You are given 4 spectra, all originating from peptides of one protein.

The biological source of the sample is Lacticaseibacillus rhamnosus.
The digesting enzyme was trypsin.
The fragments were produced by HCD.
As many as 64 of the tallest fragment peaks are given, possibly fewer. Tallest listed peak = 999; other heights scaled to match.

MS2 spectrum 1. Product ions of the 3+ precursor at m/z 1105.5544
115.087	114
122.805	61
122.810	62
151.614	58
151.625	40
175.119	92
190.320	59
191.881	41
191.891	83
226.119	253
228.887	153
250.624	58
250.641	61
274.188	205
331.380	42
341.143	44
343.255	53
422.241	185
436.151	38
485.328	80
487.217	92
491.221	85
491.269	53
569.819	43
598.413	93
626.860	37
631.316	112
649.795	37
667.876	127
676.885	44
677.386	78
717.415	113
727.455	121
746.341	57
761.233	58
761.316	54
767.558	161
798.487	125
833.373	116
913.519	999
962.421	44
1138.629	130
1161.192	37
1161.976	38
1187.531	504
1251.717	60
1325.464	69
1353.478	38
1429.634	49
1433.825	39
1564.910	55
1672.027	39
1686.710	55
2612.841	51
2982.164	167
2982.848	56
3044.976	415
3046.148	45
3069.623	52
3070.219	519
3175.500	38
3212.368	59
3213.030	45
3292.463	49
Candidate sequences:
1) [TMT6plex]-LAAIEADPQLTVLSSM[Oxidation]NQPQESDQNDVR (0.99)
Peak assignments:
115.087	114	?
122.805	61	?
122.810	62	?
151.614	58	?
151.625	40	?
175.119	92	y1
190.320	59	?
191.881	41	?
191.891	83	?
226.119	253	PQ internal
228.887	153	?
250.624	58	?
250.641	61	?
274.188	205	y2
331.380	42	?
341.143	44	DPQ internal
343.255	53	b1
422.241	185	?
436.151	38	SSM[Oxidation]N internal
485.328	80	b3
487.217	92	?
491.221	85	?
491.269	53	?
569.819	43	?
598.413	93	b4
626.860	37	?
631.316	112	y5
649.795	37	?
667.876	127	?
676.885	44	?
677.386	78	?
717.415	113	?
727.455	121	b5
746.341	57	y6
761.233	58	?
761.316	54	?
767.558	161	?
798.487	125	b6
833.373	116	y7
913.519	999	b7
962.421	44	y8
1138.629	130	b9
1161.192	37	?
1161.976	38	?
1187.531	504	y10
1251.717	60	b10
1325.464	69	?
1353.478	38	?
1429.634	49	y12
1433.825	39	b12-H2O
1564.910	55	b13
1672.027	39	?
1686.710	55	?
2612.841	51	?
2982.164	167	?
2982.848	56	?
3044.976	415	?
3046.148	45	?
3069.623	52	?
3070.219	519	?
3175.500	38	?
3212.368	59	?
3213.030	45	?
3292.463	49	?

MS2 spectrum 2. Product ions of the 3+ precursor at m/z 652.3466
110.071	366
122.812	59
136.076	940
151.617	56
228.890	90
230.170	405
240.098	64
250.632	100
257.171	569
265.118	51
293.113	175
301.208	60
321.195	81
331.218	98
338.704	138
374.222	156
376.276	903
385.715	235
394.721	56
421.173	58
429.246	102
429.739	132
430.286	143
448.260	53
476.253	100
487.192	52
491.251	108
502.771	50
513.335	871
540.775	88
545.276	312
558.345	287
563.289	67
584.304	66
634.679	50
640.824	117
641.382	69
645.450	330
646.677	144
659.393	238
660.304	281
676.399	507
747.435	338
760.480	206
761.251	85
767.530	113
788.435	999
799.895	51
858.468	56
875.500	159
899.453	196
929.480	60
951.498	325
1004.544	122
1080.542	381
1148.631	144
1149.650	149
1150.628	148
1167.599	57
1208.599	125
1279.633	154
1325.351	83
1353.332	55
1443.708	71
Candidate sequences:
1) [TMT6plex]-TVQTEYEQAYHK[TMT6plex] (0.99)
Peak assignments:
110.071	366	Imm-H
122.812	59	?
136.076	940	Imm-Y
151.617	56	?
228.890	90	?
230.170	405	intact tag
240.098	64	?
250.632	100	?
257.171	569	y2++
265.118	51	EY-CO internal
293.113	175	EY internal
301.208	60	?
321.195	81	?
331.218	98	b1
338.704	138	y3++
374.222	156	y4++
376.276	903	y1
385.715	235	?
394.721	56	?
421.173	58	YEQ internal
429.246	102	?
429.739	132	y5-NH3++
430.286	143	b2
448.260	53	?
476.253	100	?
487.192	52	?
491.251	108	?
502.771	50	y6++
513.335	871	y2
540.775	88	?
545.276	312	?
558.345	287	b3
563.289	67	?
584.304	66	y7++
634.679	50	?
640.824	117	?
641.382	69	b4-H2O
645.450	330	?
646.677	144	prec-NH3+++
659.393	238	b4
660.304	281	?
676.399	507	y3
747.435	338	y4
760.480	206	?
761.251	85	?
767.530	113	?
788.435	999	b5
799.895	51	?
858.468	56	y5-NH3
875.500	159	y5
899.453	196	?
929.480	60	?
951.498	325	b6
1004.544	122	y6
1080.542	381	b7
1148.631	144	?
1149.650	149	?
1150.628	148	?
1167.599	57	y7
1208.599	125	b8
1279.633	154	b9
1325.351	83	?
1353.332	55	?
1443.708	71	?

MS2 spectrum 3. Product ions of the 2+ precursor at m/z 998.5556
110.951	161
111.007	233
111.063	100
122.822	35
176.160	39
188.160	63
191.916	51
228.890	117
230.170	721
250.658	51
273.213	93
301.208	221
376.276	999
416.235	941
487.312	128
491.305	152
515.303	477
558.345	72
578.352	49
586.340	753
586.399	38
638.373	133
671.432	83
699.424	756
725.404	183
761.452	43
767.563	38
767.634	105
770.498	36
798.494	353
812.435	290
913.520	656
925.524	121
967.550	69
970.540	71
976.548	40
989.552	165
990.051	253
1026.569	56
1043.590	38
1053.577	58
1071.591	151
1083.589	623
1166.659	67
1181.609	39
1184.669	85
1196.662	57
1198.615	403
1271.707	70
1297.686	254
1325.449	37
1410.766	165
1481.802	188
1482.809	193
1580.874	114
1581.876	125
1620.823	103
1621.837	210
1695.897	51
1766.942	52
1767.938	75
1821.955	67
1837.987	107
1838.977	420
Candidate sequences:
1) [TMT6plex]-ADVALVDGTISSFDK[TMT6plex] (0.99)
Peak assignments:
110.951	161	?
111.007	233	?
111.063	100	?
122.822	35	?
176.160	39	?
188.160	63	?
191.916	51	?
228.890	117	?
230.170	721	intact tag
250.658	51	?
273.213	93	a1
301.208	221	b1
376.276	999	y1
416.235	941	b2
487.312	128	a3
491.305	152	y2
515.303	477	b3
558.345	72	a4
578.352	49	?
586.340	753	b4
586.399	38	?
638.373	133	y3
671.432	83	a5
699.424	756	b5
725.404	183	y4
761.452	43	?
767.563	38	?
767.634	105	?
770.498	36	a6
798.494	353	b6
812.435	290	y5
913.520	656	b7
925.524	121	y6
967.550	69	?
970.540	71	b8
976.548	40	?
989.552	165	prec-H2O++
990.051	253	prec-NH3++
1026.569	56	y7
1043.590	38	a9
1053.577	58	b9-H2O
1071.591	151	b9
1083.589	623	y8
1166.659	67	b10-H2O
1181.609	39	?
1184.669	85	b10
1196.662	57	?
1198.615	403	y9
1271.707	70	b11
1297.686	254	y10
1325.449	37	?
1410.766	165	y11
1481.802	188	y12
1482.809	193	y12 iso1
1580.874	114	y13
1581.876	125	y13 iso1
1620.823	103	b14
1621.837	210	?
1695.897	51	y14
1766.942	52	?
1767.938	75	?
1821.955	67	?
1837.987	107	?
1838.977	420	?

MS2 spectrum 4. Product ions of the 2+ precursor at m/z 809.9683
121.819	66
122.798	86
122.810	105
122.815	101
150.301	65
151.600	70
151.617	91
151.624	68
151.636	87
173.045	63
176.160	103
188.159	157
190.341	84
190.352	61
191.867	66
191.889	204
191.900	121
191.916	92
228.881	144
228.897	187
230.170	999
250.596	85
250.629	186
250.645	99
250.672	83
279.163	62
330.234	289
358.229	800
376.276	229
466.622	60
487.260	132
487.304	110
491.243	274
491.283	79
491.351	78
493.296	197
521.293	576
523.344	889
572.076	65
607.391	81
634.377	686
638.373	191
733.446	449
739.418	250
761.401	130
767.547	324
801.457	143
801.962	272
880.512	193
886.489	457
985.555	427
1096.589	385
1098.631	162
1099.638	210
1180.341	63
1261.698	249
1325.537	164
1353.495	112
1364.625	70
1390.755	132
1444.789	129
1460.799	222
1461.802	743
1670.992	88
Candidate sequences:
1) [TMT6plex]-QYIVFTDFK[TMT6plex] (0.99)
Peak assignments:
121.819	66	?
122.798	86	?
122.810	105	?
122.815	101	?
150.301	65	?
151.600	70	?
151.617	91	?
151.624	68	?
151.636	87	?
173.045	63	?
176.160	103	?
188.159	157	?
190.341	84	?
190.352	61	?
191.867	66	?
191.889	204	?
191.900	121	?
191.916	92	?
228.881	144	?
228.897	187	?
230.170	999	intact tag
250.596	85	?
250.629	186	?
250.645	99	?
250.672	83	?
279.163	62	?
330.234	289	a1
358.229	800	b1
376.276	229	y1
466.622	60	?
487.260	132	?
487.304	110	?
491.243	274	?
491.283	79	?
491.351	78	?
493.296	197	a2
521.293	576	b2
523.344	889	y2
572.076	65	?
607.391	81	?
634.377	686	b3
638.373	191	y3
733.446	449	b4
739.418	250	y4
761.401	130	?
767.547	324	?
801.457	143	prec-NH3++
801.962	272	prec-NH3++ iso1
880.512	193	b5
886.489	457	y5
985.555	427	y6
1096.589	385	b7
1098.631	162	y7
1099.638	210	y7 iso1
1180.341	63	?
1261.698	249	y8
1325.537	164	?
1353.495	112	?
1364.625	70	?
1390.755	132	?
1444.789	129	?
1460.799	222	?
1461.802	743	?
1670.992	88	?

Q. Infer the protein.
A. Uncharacterized protein (BWR10_09045, A0A2A5L4I5).

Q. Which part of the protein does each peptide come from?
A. TVQTEYEQAYHK (2-13), LAAIEADPQLTVLSSMNQPQESDQNDVR (15-42), QYIVFTDFK (43-51), ADVALVDGTISSFDK (135-149).

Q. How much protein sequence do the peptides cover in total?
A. The peptides include 64 of the 183 residues of the protein (35%).